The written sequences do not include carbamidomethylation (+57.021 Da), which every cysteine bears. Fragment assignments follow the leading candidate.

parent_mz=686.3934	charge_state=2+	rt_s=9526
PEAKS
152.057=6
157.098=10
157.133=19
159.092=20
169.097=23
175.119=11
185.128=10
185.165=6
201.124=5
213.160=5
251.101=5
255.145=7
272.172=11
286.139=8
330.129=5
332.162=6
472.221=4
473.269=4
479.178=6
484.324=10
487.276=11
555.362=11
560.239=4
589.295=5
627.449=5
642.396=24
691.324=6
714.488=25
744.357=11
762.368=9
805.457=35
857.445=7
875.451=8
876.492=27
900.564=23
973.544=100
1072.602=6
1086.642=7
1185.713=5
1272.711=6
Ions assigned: 175.119: y1; 627.449: y5; 714.488: y6; 900.564: y7; 1086.642: y8; 1272.711: y10; 157.098: b2; 286.139: b3; 472.221: b4; 159.092: imm(W)
Sequence: VGEWWSILILR
ID confidence: 0.99
Elemental formula: C67H102N16O15
Monoisotopic mass: 1370.7711 Da
Share of listed intensity explained: 23%
Source protein: Transcriptional regulator HxlR family (Rmet_4546, Q1LEL5)
Species: Cupriavidus metallidurans
Residues whose order the peaks leave open: none
Likely co-fragmented peptide: ALTFDDVLLVPAYSAVLPR/3 at m/z 687.39, with 185.128: b2; 272.172: y2; 484.324: y4; 555.362: y5; 642.396: y6; 762.368: b7; 805.457: y7; 875.451: b8; 876.492: y8; 973.544: y9

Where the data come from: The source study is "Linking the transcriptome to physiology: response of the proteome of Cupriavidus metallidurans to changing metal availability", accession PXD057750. Organism: Cupriavidus metallidurans CH34. The sample: medium: Tris-buffered mineral salt medium with sodium gluconate. The peptides result from digestion with trypsin. Spectra from Orbitrap Exploris 480, fragmentation method HCD.